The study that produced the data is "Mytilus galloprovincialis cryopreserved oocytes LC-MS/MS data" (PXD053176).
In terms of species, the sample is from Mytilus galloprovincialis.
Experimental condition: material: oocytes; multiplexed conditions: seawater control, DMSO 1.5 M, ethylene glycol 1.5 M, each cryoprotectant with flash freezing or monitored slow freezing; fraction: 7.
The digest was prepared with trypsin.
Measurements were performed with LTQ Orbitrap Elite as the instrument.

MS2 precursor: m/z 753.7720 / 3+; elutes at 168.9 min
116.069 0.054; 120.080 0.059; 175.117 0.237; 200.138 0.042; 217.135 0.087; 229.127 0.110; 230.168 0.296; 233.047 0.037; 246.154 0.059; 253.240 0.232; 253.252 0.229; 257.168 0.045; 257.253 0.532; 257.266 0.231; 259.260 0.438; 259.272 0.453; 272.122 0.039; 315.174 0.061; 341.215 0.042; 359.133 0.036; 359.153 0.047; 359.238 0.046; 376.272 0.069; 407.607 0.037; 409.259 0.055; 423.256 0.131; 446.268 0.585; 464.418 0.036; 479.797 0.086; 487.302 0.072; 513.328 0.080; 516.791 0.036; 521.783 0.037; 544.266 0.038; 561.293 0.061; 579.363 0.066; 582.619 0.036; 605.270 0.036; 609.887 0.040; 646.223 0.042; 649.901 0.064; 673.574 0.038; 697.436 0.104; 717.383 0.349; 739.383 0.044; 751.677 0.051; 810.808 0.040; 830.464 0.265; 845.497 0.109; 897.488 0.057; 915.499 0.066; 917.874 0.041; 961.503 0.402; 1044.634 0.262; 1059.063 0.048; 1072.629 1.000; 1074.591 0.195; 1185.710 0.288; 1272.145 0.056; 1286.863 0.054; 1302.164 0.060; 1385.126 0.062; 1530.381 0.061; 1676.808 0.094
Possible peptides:
1. [TMT6plex]-K[TMT6plex]EELNILMLGVDSIAR (very high)
Mods: a TMT 6/10/11-plex tag on the N-terminus and a TMT 6/10/11-plex tag on K1 | Molecular formula: C94[13C]8H177N23[15N]2O29S | Monoisotopic mass: 2258.3074 Da | Precursor mass error: -5.8 ppm | Share of listed intensity explained: 54% | Bonds covered: 12 of 15 | Taxon: Mytilus galloprovincialis | Observed mass: 2258.294 Da
Fragment assignments:
1072.629 → b5
446.268 → y4
961.503 → y9
717.383 → y7
230.168 → intact tag
1185.710 → b6
830.464 → y8
1044.634 → a5
175.117 → y1
1074.591 → y10
423.256 → b3++
229.127 → y2-NH3
845.497 → b3
479.797 → b4++
649.901 → b7++
561.293 → y5
246.154 → y2
359.153 → GVDS internal
359.238 → y3
341.215 → LNI internal
272.122 → GVD internal
544.266 → y5-NH3